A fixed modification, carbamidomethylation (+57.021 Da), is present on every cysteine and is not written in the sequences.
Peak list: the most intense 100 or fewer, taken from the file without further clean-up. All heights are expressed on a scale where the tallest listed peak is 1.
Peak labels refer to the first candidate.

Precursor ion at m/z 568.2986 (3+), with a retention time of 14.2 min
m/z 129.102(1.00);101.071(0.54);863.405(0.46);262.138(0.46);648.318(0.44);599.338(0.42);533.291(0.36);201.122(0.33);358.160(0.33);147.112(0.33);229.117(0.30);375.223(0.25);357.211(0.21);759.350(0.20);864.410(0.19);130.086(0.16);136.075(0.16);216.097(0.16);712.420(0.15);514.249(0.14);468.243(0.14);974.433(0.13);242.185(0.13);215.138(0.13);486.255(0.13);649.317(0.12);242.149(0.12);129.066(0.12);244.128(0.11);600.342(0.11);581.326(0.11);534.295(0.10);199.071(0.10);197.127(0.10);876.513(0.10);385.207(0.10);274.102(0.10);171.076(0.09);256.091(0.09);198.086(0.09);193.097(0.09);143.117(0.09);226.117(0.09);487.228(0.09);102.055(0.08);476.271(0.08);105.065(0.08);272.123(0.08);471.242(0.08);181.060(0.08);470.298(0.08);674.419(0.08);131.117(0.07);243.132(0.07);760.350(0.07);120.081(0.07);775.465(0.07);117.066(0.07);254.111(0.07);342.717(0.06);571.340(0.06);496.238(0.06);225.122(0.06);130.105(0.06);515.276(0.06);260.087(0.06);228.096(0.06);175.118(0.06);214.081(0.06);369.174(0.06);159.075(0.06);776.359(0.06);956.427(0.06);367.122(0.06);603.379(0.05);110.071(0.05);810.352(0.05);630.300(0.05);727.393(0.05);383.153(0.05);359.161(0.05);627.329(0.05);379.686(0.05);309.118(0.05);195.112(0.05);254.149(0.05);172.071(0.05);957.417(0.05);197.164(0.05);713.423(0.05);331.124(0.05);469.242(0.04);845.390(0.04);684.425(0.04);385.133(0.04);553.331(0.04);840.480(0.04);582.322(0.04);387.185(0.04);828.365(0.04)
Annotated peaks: 147.112 is y1+ | 262.138 is y2+ | 375.223 is y3+ | 476.271 is y4+ | 533.291 is y5+ | 648.318 is y6+ | 863.405 is y8+ | 496.238 is y9++ | 242.185 is b2+ | 357.211 is b3+ | 470.298 is b4+ | 599.338 is b5+ | 712.420 is b6+ | 840.480 is b7+ | 129.102 is y1-H2O+ | 130.086 is y1-NH3+ | 244.128 is y2-H2O+ | 515.276 is y5-H2O+ | 630.300 is y6-H2O+ | 759.350 is y7-NH3+ | 379.686 is y7-H2O++ | 845.390 is y8-H2O+ | 974.433 is y9-NH3+ | 487.228 is y9-H2O++ | 581.326 is b5-H2O+ | 571.340 is a5+ | 684.425 is a6+ | 256.091 is int DGT-H2O | 274.102 is int DGT | 331.124 is int SQD | 358.160 is int DLE | 387.185 is int DGTL | 471.242 is int DLEI | 486.255 is int KDLE | 101.071 is imm. Q | 102.055 is imm. E | 130.105 is y1-H2O+ iso1 | 359.161 is int DLE iso1 | 534.295 is y5+ iso1 | 600.342 is b5+ iso1 | 649.317 is y6+ iso1 | 713.423 is b6+ iso1 | 760.350 is y7-NH3+ iso1 | 864.410 is y8+ iso1
Candidates:
1) LKDLEIQSQDGTLDK	high
Modifications: none
Molecular formula: C72H123N19O28
Calculated mass: 1701.8785 Da
Error: -2.7 ppm
Explained intensity: 63%
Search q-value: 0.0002
Order not fixed by the main ion series: L1-K2, S8-Q9

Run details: Protease used: trypsin. The measurements used Q Exactive HF as the mass spectrometer and HCD for fragmentation.